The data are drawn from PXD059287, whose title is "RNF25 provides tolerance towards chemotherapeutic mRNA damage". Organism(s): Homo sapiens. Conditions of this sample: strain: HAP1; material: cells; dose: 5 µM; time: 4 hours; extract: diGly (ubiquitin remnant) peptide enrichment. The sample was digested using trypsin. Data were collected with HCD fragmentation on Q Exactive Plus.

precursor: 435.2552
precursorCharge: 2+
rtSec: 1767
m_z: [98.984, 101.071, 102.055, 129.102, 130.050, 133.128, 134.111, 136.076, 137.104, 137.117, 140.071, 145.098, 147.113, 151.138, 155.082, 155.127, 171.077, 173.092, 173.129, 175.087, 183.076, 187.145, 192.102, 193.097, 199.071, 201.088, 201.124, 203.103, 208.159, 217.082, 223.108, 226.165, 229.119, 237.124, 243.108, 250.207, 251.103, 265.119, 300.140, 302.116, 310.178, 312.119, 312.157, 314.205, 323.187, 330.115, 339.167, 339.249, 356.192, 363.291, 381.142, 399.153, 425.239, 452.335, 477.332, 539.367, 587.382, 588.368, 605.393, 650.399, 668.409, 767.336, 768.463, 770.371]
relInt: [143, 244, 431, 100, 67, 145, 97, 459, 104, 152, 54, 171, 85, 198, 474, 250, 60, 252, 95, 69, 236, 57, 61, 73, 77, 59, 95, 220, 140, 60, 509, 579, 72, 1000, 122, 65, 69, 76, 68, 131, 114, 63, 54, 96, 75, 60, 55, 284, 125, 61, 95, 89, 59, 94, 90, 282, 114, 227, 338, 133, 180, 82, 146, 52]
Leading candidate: TYQNLVK[Label:2H(4)]
Conf.: secure
Modifications: a SILAC label on K7
Calculated monoisotopic mass: 868.4956 Da
Error: +0.3 ppm
Bonds covered: 6 of 6
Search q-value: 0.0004
Annotation:
151.138 y1
250.207 y2
363.291 y3
477.332 y4
605.393 y5
768.463 y6
265.119 b2
133.128 y1-H2O
134.111 y1-NH3
588.368 y5-NH3
237.124 a2
356.192 QNL internal
101.071 imm. Q
136.076 imm. Y